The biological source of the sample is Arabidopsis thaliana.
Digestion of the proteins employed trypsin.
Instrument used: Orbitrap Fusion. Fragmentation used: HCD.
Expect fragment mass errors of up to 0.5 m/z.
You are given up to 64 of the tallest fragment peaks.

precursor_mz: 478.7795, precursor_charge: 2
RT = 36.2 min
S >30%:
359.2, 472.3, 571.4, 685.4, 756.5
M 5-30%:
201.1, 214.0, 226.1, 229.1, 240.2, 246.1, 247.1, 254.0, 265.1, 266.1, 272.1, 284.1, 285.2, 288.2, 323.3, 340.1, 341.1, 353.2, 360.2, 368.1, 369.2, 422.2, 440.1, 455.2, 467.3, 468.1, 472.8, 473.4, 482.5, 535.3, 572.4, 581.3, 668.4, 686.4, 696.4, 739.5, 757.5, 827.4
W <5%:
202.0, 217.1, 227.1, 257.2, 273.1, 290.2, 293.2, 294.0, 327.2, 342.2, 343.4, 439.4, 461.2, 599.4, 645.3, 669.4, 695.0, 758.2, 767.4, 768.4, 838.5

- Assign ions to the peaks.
  246.1 y2 +AR, 359.2 y3 +I, 472.3 y4 +I, 571.4 y5 +V, 685.4 y6 +N, 756.5 y7 +A, 827.4 y8 +A, 201.1 b2 +EA, 272.1 b3 +A, 229.1 y2-NH3, 455.2 y4-NH3, 668.4 y6-NH3, 739.5 y7-NH3, 254.0 b3-H2O, 368.1 b4-H2O, 467.3 b5-H2O, 581.3 b6-NH3, 360.2 y3 isotope, 572.4 y5 isotope, 669.4 y6-NH3 isotope, 686.4 y6 isotope, 757.5 y7 isotope

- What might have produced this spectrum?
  {"EAANVIIAR": "high"}

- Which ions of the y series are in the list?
  y2, y3, y4, y5, y6, y7 and y8.

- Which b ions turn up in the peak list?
  b2 and b3.

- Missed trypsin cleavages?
  Missed sites: 0.

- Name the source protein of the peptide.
  GDSL esterase/lipase At1g29670 (At1g29670, Q9C7N4), residues 333 to 341 (not unique: other genes encoding it, 2).